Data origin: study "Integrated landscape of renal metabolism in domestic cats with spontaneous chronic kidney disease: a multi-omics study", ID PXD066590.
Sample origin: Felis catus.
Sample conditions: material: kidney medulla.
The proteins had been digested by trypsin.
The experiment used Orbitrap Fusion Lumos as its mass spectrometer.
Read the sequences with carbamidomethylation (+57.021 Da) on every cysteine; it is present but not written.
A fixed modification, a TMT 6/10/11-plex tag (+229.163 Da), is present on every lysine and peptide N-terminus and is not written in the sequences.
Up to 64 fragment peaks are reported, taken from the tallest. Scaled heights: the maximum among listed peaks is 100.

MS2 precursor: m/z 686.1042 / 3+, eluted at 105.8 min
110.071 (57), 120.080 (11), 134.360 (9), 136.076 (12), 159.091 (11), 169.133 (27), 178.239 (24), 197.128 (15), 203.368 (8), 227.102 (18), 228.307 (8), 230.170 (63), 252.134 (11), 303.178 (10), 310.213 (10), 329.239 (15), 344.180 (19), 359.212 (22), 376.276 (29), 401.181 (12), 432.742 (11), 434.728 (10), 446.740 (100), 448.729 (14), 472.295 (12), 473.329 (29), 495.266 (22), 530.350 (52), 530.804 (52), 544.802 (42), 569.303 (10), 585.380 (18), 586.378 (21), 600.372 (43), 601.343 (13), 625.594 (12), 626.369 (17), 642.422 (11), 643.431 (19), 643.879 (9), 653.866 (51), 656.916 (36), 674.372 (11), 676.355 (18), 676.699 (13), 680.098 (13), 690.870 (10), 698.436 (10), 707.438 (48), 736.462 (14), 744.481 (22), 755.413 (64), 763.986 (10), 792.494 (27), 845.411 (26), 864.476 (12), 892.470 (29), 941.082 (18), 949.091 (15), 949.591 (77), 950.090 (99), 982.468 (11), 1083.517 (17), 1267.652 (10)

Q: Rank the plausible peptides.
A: ELIQKELTIGPK
Confidence: 0.99
Close rivals: nothing close

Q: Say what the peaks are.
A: 230.170 (whole tag) | 344.180 (int(ELT)) | 359.212 (b1+) | 376.276 (y1+) | 472.295 (b2+) | 473.329 (y2+) | 530.350 (y3+) | 585.380 (b3+) | 600.372 (b6++) | 643.431 (y4+) | 656.916 (b7++) | 680.098 (precursor-H2O+++) | 698.436 (b8-H2O++) | 707.438 (b8++) | 736.462 (y9++) | 744.481 (y5+) | 763.986 (b9++) | 792.494 (b10++)

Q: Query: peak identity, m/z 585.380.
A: The peak at m/z 585.380 comes from b3+, that is, the first 3 residues (ELI), charge 1+.

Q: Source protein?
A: Protein S100 (S100A6, A0ABI7WQN5), residues 36 to 47.

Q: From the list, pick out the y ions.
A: y1, y2, y3, y4, y5 and y9.

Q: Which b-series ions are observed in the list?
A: b1, b2, b3, b6, b7, b8, b9 and b10.